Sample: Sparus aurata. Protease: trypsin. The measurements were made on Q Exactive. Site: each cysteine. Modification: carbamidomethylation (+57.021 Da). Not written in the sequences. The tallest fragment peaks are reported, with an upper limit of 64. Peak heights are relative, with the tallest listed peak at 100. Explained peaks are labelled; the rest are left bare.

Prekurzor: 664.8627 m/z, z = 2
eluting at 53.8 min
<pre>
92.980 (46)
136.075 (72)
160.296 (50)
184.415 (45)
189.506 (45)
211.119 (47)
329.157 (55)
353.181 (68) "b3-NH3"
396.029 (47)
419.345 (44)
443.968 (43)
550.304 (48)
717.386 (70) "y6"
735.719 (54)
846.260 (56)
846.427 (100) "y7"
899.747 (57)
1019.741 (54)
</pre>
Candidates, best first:
1) QQILESQVEVR [tentative]